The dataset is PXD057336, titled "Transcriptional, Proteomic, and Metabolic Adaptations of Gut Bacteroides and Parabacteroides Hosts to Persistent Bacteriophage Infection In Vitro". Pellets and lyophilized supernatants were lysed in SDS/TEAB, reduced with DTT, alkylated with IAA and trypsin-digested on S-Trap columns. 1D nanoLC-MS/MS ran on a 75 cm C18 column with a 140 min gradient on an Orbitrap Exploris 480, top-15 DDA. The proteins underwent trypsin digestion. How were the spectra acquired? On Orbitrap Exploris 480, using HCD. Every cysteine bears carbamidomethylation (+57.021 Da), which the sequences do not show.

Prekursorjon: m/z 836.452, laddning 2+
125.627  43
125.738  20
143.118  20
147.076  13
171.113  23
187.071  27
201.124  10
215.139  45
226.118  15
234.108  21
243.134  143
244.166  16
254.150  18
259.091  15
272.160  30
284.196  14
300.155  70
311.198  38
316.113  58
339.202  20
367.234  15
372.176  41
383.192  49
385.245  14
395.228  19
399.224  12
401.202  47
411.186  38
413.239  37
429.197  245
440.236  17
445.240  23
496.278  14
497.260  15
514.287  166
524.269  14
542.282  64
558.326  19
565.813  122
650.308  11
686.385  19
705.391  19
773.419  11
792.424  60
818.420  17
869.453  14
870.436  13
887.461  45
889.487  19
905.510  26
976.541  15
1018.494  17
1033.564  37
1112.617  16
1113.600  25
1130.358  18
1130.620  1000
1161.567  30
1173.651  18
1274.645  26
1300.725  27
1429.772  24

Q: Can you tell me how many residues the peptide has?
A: 16 residues long.

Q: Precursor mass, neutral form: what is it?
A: A neutral mass of 1670.889 Da follows from (m/z − 1.00728) × 2.

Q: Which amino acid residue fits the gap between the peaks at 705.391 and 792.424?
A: The match is serine (S): gap 87.033, residue mass 87.032.

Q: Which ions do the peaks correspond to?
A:
ion	m/z
y11+	1130.620
b4+	429.197
a5+	514.287
b2+	243.134
y11++	565.813
internal-EGI	300.155
b5+	542.282
y7+	792.424
internal-EEG	316.113
a4+	401.202
a2+	215.139
b3+	372.176
b4-H2O+	411.186
y10+	1033.564
internal-AIS	272.160
y13+	1300.725
internal-EG	187.071
y8+	905.510
y11-NH3+	1113.600
y14+	1429.772
y4+	445.240
internal-GI	171.113
internal-GI-CO	143.118
internal-IPGA	339.202
y5+	558.326
y6+	705.391
internal-AIS-H2O	254.150
y11-H2O+	1112.617
y2+	244.166
internal-PGA	226.118
internal-EE	259.091
y9+	976.541
b5-H2O+	524.269
internal-IS	201.124

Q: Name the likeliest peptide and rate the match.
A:
  IEEGIPGAISFLSNPK	0.99